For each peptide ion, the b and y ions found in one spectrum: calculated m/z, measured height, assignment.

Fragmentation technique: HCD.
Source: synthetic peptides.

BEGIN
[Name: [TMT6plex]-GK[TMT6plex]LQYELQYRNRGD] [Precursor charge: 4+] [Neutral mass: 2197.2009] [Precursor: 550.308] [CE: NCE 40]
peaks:
134.045 50 (y1+)
191.066 30 (y2+)
309.159 20 (y5++)
322.728 150 (b2++)
347.167 50 (y3+)
379.270 330 (b3++)
390.691 50 (y6++)
443.300 909 (b4++)
454.720 20 (y7++)
461.210 140 (y4+)
511.262 410 (y8++)
524.831 470 (b5++)
580.007 30 (b10+++)
589.353 999 (b6++)
618.021 50 (b11+++)
638.013 50 (y13+++)
645.895 200 (b7++)
709.924 60 (b8++)
721.345 70 (y11++)
777.887 50 (y12++)
END

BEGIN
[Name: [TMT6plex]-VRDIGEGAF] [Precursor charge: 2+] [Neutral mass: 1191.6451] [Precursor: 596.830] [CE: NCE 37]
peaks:
166.086 619 (y1+)
237.123 140 (y2+)
294.145 20 (y3+)
357.229 40 (b4++)
385.740 150 (b5++)
450.261 559 (b6++)
478.772 999 (b7++)
485.340 30 (b2+)
514.290 320 (b8++)
593.293 20 (y6+)
600.367 340 (b3+)
713.451 50 (b4+)
770.472 90 (b5+)
899.515 180 (b6+)
956.536 330 (b7+)
1027.573 100 (b8+)
END

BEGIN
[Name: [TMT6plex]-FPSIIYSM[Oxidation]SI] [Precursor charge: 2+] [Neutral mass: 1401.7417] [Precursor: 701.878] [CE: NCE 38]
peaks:
132.102 60 (y1+)
219.134 120 (y2+)
366.169 50 (y3+)
377.239 400 (b1+)
453.201 20 (y4+)
474.291 30 (b2+)
561.323 250 (b3+)
674.407 999 (b4+)
787.492 739 (b5+)
950.555 190 (b6+)
1037.587 70 (b7+)
END

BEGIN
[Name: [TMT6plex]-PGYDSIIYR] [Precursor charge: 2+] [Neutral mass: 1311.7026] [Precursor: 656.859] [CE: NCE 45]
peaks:
175.119 999 (y1+)
338.182 130 (y2+)
384.244 90 (b2+)
451.266 90 (y3+)
547.308 50 (b3+)
564.350 50 (y4+)
651.382 230 (y5+)
662.335 320 (b4+)
749.367 280 (b5+)
862.451 90 (b6+)
1138.598 50 (b8+)
END

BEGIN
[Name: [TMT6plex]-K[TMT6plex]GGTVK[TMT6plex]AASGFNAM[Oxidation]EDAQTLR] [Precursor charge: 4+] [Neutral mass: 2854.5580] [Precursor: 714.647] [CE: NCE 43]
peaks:
175.119 809 (y1+)
288.203 160 (y2+)
294.218 70 (b1++)
322.728 30 (b2++)
351.239 50 (b3++)
389.251 150 (y3+)
401.763 120 (b4++)
420.287 110 (b6+++)
443.966 160 (b7+++)
451.297 70 (b5++)
467.645 200 (b8+++)
496.655 200 (b9+++)
515.662 340 (b10+++)
517.309 120 (y4+)
564.685 160 (b11+++)
587.428 120 (b1+)
588.346 999 (y5+)
602.700 370 (b12+++)
626.379 80 (b13+++)
629.926 130 (b6++)
644.450 30 (b2+)
665.445 110 (b7++)
700.963 80 (b8++)
701.471 150 (b3+)
703.373 300 (y6+)
744.479 110 (b9++)
772.990 150 (b10++)
802.519 60 (b4+)
846.524 60 (b11++)
901.587 80 (b5+)
903.546 130 (b12++)
END

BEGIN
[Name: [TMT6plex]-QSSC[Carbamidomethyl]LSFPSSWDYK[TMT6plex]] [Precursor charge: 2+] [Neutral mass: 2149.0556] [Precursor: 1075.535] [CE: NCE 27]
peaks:
358.229 290 (b1+)
376.276 290 (y1+)
445.261 120 (b2+)
532.293 100 (b3+)
539.339 999 (y2+)
654.366 150 (y3+)
692.323 150 (b4+)
805.408 220 (b5+)
840.445 70 (y4+)
892.440 280 (b6+)
927.477 70 (y5+)
1014.509 50 (y6+)
1039.508 480 (b7+)
1111.562 579 (y7+)
1223.593 30 (b9+)
1258.631 120 (y8+)
1310.625 30 (b10+)
1345.663 90 (y9+)
1458.747 30 (y10+)
1611.731 100 (b12+)
1792.841 30 (y13+)
END

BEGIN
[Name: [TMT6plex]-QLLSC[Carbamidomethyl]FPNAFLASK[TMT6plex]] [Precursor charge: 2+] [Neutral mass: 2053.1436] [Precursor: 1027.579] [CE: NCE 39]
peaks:
358.229 999 (b1+)
376.276 340 (y1+)
463.308 450 (y2+)
471.313 759 (b2+)
534.345 420 (y3+)
584.397 490 (b3+)
647.429 240 (y4+)
671.429 250 (b4+)
794.497 160 (y5+)
831.460 260 (b5+)
865.534 80 (y6+)
978.528 210 (b6+)
1076.630 290 (y8+)
1189.624 40 (b8+)
1223.699 60 (y9+)
1260.661 50 (b9+)
1383.729 30 (y10+)
1407.729 30 (b10+)
1470.761 40 (y11+)
1520.813 10 (b11+)
1583.845 10 (y12+)
END

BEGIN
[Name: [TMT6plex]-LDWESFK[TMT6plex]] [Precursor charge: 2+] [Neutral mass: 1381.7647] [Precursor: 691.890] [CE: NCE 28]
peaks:
343.254 350 (b1+)
376.276 200 (y1+)
458.281 999 (b2+)
523.344 80 (y2+)
610.376 250 (y3+)
644.361 80 (b3+)
739.419 90 (y4+)
773.403 120 (b4+)
860.435 30 (b5+)
925.498 270 (y5+)
1007.504 30 (b6+)
1040.525 90 (y6+)
END

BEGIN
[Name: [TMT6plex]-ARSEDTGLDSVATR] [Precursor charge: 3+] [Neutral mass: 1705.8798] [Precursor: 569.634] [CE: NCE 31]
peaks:
175.119 133 (y1+)
229.158 33 (b2++)
337.195 83 (b4++)
347.204 67 (y3+)
394.709 999 (b5++)
445.232 83 (b6++)
446.272 33 (y4+)
473.743 67 (b7++)
530.285 117 (b8++)
533.304 416 (y5+)
587.799 799 (b9++)
631.315 216 (b10++)
648.331 233 (y6+)
680.849 183 (b11++)
716.367 250 (b12++)
761.415 50 (y7+)
766.891 67 (b13++)
818.437 117 (y8+)
919.484 350 (y9+)
946.479 33 (b7+)
1034.511 33 (y10+)
END

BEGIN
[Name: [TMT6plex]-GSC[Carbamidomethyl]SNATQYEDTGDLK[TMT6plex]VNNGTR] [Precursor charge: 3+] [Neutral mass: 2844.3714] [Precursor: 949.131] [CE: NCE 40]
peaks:
175.119 450 (y1+)
276.167 60 (y2+)
287.192 210 (b1+)
333.188 170 (y3+)
374.224 240 (b2+)
447.231 220 (y4+)
509.304 70 (y7++)
534.254 370 (b3+)
561.274 310 (y5+)
565.846 699 (y8++)
621.286 310 (b4+)
651.870 140 (y10++)
660.342 310 (y6+)
702.394 529 (y11++)
735.329 999 (b5+)
759.907 90 (y12++)
806.366 599 (b6+)
905.960 80 (y14++)
907.414 410 (b7+)
1017.600 70 (y7+)
1020.513 60 (y16++)
1035.473 420 (b8+)
1093.525 90 (b16++)
1130.684 400 (y8+)
1198.536 120 (b9+)
1302.733 140 (y10+)
1336.137 140 (b21++)
1403.780 200 (y11+)
1442.606 150 (b11+)
1518.807 80 (y12+)
END